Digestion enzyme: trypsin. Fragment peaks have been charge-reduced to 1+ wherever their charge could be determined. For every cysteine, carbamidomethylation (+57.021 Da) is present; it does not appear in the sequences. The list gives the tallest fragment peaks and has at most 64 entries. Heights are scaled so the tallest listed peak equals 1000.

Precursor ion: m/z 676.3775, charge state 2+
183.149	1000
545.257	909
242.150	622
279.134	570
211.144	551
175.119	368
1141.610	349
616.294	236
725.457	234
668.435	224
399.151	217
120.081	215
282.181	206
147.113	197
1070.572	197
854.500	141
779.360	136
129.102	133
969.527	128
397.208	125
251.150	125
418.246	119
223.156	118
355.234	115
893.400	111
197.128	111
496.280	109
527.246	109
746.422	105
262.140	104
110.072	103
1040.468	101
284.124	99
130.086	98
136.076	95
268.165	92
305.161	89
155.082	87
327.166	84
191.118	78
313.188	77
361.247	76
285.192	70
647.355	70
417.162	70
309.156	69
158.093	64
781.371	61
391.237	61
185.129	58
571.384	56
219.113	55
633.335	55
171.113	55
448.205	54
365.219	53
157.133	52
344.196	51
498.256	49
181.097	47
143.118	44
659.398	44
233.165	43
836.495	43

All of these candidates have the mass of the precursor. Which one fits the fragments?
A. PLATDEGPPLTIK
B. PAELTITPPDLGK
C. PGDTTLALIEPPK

Result: A, PLATDEGPPLTIK.

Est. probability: 99%
Assignments:
- y1, 147.113
- y3, 361.247
- y5, 571.384
- y6, 668.435
- y7, 725.457
- y8, 854.500
- y9, 969.527
- y10, 1070.572
- y11, 1141.610
- b2, 211.144
- b3, 282.181
- b5, 498.256
- b8, 781.371
- y1-H2O, 129.102
- y1-NH3, 130.086
- y8-H2O, 836.495
- b4-H2O, 365.219
- a2, 183.149
- internal EGP, 284.124
- internal DEGP, 399.151
- internal ATDE, 417.162